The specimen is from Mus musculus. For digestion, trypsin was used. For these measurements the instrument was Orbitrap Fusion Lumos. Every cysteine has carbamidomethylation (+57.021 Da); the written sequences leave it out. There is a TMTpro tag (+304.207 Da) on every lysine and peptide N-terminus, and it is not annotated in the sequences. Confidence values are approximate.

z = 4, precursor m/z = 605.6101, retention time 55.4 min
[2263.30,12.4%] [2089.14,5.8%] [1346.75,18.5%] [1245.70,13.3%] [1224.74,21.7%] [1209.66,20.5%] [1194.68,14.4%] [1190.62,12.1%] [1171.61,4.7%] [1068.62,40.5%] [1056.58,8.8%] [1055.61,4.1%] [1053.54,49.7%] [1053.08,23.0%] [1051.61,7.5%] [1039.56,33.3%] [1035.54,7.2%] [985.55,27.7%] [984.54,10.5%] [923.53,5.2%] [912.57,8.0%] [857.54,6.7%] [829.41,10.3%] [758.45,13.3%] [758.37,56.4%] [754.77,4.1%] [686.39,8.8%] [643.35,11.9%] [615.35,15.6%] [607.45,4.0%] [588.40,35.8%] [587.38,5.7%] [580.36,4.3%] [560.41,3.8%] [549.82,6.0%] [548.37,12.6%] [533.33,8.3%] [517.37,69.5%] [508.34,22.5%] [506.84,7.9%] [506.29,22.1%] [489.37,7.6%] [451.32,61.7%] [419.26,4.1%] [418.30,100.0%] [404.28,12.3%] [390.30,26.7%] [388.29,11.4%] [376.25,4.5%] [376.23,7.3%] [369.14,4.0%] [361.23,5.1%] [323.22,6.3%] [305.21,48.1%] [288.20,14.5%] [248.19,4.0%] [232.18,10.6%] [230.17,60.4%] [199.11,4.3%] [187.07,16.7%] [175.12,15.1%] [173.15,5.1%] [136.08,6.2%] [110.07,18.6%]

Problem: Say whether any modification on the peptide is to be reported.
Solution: No reportable modification.

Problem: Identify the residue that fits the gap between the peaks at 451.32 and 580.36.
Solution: The spacing comes out at 129.04. That corresponds to glutamate (E), residue mass 129.04.

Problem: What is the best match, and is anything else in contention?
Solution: LDKDDPDKEK
Certainty: 0.99

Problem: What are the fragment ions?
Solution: cleaved tag = 305.21 | a1 = 390.30 | b1 = 418.30 | y1 = 451.32 | y3(2+) = 506.84 | b2 = 533.33 | y2 = 580.36 | y5 = 1224.74
Probably co-isolated: GGSHDAPENTLAAIR (3+, m/z 604.99): y1 = 175.12 | y2 = 288.20 | b2 = 419.26 | b3 = 506.29 | b4 = 643.35 | b5 = 758.37 | y7 = 758.45 | b6 = 829.41 | y9 = 984.54